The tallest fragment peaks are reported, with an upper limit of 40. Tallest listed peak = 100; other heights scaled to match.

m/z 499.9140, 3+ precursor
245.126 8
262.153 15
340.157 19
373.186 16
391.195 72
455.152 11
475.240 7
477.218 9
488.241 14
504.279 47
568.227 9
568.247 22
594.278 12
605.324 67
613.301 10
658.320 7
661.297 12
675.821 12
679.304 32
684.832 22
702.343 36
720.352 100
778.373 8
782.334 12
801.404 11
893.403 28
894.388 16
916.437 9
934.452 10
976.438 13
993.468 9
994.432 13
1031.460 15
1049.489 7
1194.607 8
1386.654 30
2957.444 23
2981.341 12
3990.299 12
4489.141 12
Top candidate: EIQFLM[Oxidation]DTLESR - 99%
Modified residues: oxidation on M6 | Monoisotopic mass: 1496.7181 Da | Share of listed intensity explained: 53% | Cleavages seen: 6 of 11 | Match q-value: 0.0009
Assignments: 245.126 is y2-NH3; 262.153 is y2; 373.186 is y3-H2O; 391.195 is y3; 504.279 is y4; 605.324 is y5; 684.832 is y11^2; 702.343 is y6-H2O; 720.352 is y6; 778.373 is b6; 893.403 is b7; 976.438 is b8-H2O

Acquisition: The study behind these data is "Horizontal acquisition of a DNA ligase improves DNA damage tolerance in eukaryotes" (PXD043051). Sample species: Adineta vaga. Sample details: material: whole animal soluble protein extract. enzyme=trypsin. What were the spectra measured on? timsTOF Pro.